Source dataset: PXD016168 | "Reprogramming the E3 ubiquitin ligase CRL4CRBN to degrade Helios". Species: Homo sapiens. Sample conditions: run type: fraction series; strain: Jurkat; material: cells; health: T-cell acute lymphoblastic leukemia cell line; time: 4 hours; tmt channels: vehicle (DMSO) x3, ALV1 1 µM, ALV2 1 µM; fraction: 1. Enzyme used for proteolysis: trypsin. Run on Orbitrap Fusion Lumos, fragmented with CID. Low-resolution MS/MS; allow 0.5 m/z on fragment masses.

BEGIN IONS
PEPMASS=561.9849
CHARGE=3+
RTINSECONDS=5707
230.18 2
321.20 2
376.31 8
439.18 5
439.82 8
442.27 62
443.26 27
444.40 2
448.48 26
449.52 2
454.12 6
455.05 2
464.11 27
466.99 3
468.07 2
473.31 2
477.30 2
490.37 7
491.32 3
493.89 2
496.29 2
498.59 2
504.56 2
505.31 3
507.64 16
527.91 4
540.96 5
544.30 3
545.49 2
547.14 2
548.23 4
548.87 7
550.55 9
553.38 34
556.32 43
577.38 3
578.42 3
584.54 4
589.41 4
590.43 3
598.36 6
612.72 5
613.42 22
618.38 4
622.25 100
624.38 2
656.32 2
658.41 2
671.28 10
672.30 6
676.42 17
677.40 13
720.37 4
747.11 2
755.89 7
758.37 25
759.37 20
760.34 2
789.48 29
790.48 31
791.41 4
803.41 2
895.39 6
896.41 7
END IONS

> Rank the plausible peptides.
* (+229.16)-IFSVIHSNDPVAR - 0.99

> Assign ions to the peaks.
622.25  b9 2+
442.27  y4
556.32  precursor-H2O 3+
789.48  b5
464.11  b6 2+
448.48  y8 2+
758.37  y7
676.42  b4
507.64  b7 2+
671.28  y6 or y12 2+
490.37  b2
895.39  y8
577.38  b3
491.32  b2 isotope
658.41  b4-H2O

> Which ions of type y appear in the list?
y4, y7 and y8.

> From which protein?
Integrator complex subunit 7 (INTS7, Q9NVH2), residues 107 to 119.

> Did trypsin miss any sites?
Count: 0.

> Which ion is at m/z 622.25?
mz=622.25; ion=b9 2+; description=the first 9 residues (IFSVIHSND), charge 2+